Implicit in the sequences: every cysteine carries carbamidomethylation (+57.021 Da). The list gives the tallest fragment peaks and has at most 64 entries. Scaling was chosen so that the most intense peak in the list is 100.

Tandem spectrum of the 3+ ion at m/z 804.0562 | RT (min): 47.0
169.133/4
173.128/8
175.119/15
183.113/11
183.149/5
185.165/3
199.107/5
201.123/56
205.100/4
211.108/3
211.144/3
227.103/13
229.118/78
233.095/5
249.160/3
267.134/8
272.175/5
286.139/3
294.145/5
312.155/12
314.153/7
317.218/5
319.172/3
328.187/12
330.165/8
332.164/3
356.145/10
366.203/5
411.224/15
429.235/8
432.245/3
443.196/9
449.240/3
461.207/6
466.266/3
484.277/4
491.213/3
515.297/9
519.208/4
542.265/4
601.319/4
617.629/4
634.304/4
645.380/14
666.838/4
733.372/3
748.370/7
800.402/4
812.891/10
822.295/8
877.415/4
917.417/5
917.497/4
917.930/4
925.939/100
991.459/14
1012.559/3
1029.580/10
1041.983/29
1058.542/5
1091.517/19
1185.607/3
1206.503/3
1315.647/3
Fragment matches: 175.119 is y1, 199.107 is internal-PE-CO, 201.123 is a2, 205.100 is internal-TM-CO, 211.108 is b2-H2O, 227.103 is internal-PE, 229.118 is b2, 233.095 is internal-TM, 286.139 is internal-IGD, 312.155 is internal-EVT-H2O, 314.153 is internal-VTM-H2O, 328.187 is b3, 330.165 is internal-EVT, 332.164 is internal-VTM, 356.145 is internal-PEE, 411.224 is b4-H2O, 429.235 is b4, 461.207 is internal-EVTM, 515.297 is y9++, 519.208 is internal-PEEY, 542.265 is b5-H2O, 601.319 is y11++, 645.380 is y5, 666.838 is y12++, 748.370 is y13++, 800.402 is y7-NH3, 812.891 is y14++, 877.415 is y15++, 917.417 is y16-NH3++, 925.939 is y16++, 991.459 is y17++, 1012.559 is y9-NH3, 1029.580 is y9, 1041.983 is y18++, 1091.517 is y19++, 1315.647 is y12-NH3
Interpretation: VEVTMPEEYMGDVIGDINSRR 99%
Modifications: none
Matched intensity: 80%
Cleavages seen: 12 of 20
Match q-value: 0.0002
Residues the ladder does not order: V1-E2, G11-D12, V13-D16, I17-R20

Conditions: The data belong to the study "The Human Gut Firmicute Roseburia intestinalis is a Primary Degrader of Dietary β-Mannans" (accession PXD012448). Source species: Roseburia intestinalis L1-82. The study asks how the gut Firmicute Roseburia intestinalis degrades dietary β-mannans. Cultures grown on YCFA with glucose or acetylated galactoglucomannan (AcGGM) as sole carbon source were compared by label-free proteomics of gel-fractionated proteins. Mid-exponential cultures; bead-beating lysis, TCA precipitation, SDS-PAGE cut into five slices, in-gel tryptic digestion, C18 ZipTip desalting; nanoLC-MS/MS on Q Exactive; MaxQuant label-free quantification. Conditions of this sample: strain: L1-82; genome: PRJNA30005; medium: YCFA with 0.5% acetylated galactoglucomannan; time: mid-exponential phase. Digest: trypsin. The fragmentation method was HCD, and the measurements were made on Q Exactive.